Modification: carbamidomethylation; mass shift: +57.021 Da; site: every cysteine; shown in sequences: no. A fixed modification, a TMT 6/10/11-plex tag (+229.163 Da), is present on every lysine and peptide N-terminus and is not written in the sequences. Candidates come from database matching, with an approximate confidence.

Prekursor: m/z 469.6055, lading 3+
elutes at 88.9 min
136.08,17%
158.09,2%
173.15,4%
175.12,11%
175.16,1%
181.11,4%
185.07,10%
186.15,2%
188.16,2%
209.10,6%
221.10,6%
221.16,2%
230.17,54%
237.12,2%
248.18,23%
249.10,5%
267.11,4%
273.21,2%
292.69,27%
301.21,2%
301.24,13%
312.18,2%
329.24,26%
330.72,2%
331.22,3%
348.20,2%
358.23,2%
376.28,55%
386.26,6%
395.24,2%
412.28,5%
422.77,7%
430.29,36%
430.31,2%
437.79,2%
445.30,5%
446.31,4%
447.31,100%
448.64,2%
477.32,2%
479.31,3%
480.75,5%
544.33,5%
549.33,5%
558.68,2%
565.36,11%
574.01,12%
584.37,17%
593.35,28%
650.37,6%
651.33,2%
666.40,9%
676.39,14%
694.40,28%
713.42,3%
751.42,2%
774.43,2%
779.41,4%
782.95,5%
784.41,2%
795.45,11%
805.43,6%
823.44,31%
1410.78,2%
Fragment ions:
y2: 447.31
y1: 376.28
tag ion: 230.17
b2: 430.29
b5: 823.44
b3: 593.35
b4: 694.40
y3++: 292.69
b1: 329.24
Y immonium: 136.08
y3: 584.37
b4-H2O: 676.39
a1: 301.24
a3: 565.36
a5: 795.45
a4: 666.40
b5-H2O: 805.43
HA internal: 209.10
b6++: 480.75
b2-H2O: 412.28
EH-H2O internal: 249.10
HA-CO internal: 181.11
EH internal: 267.11
y4: 713.42
y4-H2O++: 348.20
Assignment: VTYTEHAK
Confidence in the match: 0.99
Modifications: only the fixed ones
Intensity explained: 76%
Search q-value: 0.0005
Protein: Histone H4 (H4C1, P62805)
Protein positions: 71-78
Organism: Homo sapiens
Termini: one end was not made by the enzyme
Stretches of unproven order: none

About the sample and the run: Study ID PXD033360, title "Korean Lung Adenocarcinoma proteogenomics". Sample: Homo sapiens. Peptides were produced with trypsin as the protease. Precursors were fragmented using HCD; instrument: Q Exactive.